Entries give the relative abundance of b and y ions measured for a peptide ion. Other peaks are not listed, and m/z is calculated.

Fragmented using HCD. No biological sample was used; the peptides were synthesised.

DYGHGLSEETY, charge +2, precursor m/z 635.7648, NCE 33
182.081 100 y1
279.098 5 b2
283.129 57 y2
430.183 1 b8++
473.178 14 b4
530.199 19 b5
545.228 2 b10++
643.283 30 b6
730.315 10 b7
859.358 15 b8
988.401 21 b9
1089.448 5 b10

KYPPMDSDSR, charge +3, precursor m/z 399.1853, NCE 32
175.119 35 y1
195.113 12 b3++
232.609 1 y4++
262.151 100 y2
292.166 13 b2
377.178 12 y3
389.218 34 b3
464.210 30 y4
486.271 16 b4
579.237 52 y5
617.312 2 b5
710.277 8 y6
807.330 2 y7

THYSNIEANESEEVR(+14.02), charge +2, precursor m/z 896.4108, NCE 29
189.135 9 y1
239.114 100 b2
288.203 13 y2
402.177 54 b3
417.246 5 y3
489.209 9 b4
603.252 7 b5
633.320 9 y5
716.336 19 b6
762.363 7 y6
845.379 10 b7
845.887 14 y14++
876.406 14 y7
916.416 2 b8
947.443 22 y8
1076.485 51 y9
1159.501 2 b10
1189.570 20 y10
1303.612 18 y11
1390.645 41 y12
1553.708 43 y13

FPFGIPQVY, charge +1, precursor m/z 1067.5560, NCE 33
182.081 4 y1
245.128 21 b2
281.150 4 y2
392.197 8 b3
409.208 6 y3
449.218 58 b4
506.261 100 y4
562.302 40 b5
619.345 3 y5
659.355 2 b6
787.414 4 b7
886.482 4 b8

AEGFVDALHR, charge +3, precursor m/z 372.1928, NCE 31
156.593 2 y2++
175.119 40 y1
201.087 22 b2
213.135 3 y3++
248.653 6 y4++
258.108 3 b3
306.167 9 y5++
312.178 28 y2
355.701 9 y6++
425.262 23 y3
429.235 1 y7++
457.746 1 y8++
496.299 67 y4
611.326 100 y5
710.394 42 y6
857.463 2 y7
914.484 1 y8